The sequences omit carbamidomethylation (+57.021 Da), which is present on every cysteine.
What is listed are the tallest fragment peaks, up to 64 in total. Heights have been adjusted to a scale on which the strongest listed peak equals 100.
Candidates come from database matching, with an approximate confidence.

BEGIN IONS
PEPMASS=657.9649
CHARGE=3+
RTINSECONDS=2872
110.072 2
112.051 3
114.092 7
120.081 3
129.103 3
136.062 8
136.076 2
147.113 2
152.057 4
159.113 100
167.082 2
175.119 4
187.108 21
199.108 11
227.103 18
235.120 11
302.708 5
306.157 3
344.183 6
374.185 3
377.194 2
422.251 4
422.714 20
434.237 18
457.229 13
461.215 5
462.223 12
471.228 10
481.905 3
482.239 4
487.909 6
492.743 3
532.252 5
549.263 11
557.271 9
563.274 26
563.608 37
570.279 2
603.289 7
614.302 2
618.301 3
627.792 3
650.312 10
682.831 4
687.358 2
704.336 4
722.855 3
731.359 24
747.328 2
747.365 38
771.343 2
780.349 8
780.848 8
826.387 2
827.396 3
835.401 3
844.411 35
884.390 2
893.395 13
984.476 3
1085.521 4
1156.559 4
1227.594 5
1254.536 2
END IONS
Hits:
1) SVPEPHAATAS[+79.9663]PPTDGTTR, 0.98
PTMs: phosphorylation on S11; Backbone bonds with an ion: 9 of 18; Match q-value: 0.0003; From protein: Microtubule-associated protein 1A (MAP1A, P78559); Observed mass: 1970.873 Da; Specificity: one end was not made by the enzyme; Residues whose order the peaks leave open: S1-V2, P3-E4, P5-A7, A8-S11, G16-T18
Identified fragments: 175.119 -> y1 +R; 434.237 -> y4 +GTT; 549.263 -> y5 +D; 650.312 -> y6 +T; 747.365 -> y7 +P; 374.185 -> y7 2+; 844.411 -> y8 +P; 422.714 -> y8 2+; 1254.536 -> y12; 780.349 -> y15 2+ +PHA; 893.395 -> y17 2+ +PE; 187.108 -> b2 +SV; 827.396 -> y8-NH3; 984.476 -> y10-H3PO4; 492.743 -> y10-H3PO4 2+; 1085.521 -> y11-H3PO4; 1156.559 -> y12-H3PO4; 1227.594 -> y13-H3PO4; 614.302 -> y13-H3PO4 2+; 682.831 -> y14-H3PO4 2+; 731.359 -> y15-H3PO4 2+; 771.343 -> y15-H2O 2+; 884.390 -> y17-H2O 2+; 159.113 -> a2; 199.108 -> int(PT); 227.103 -> int(PE); 235.120 -> int(PH); 306.157 -> int(PHA); 377.194 -> int(PHAA); 461.215 -> int(PEPH); 532.252 -> int(PEPHA); 603.289 -> int(PEPHAA); 110.072 -> immonium H; 780.848 -> y15 2+ isotope

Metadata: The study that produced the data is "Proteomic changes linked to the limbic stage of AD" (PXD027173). The analysed material came from Homo sapiens. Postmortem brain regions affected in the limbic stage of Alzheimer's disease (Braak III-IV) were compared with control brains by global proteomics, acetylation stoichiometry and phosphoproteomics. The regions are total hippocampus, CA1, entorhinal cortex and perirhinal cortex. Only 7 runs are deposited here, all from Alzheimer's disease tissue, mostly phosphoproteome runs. Sample details: material: brain tissue, hippocampal formation; clinical group: Alzheimer's disease (Braak stage III-IV); extract: Fe(III)-IMAC phosphopeptide enrichment. The proteins underwent trypsin digestion. The spectra come from Q Exactive HF, and fragmentation was by HCD.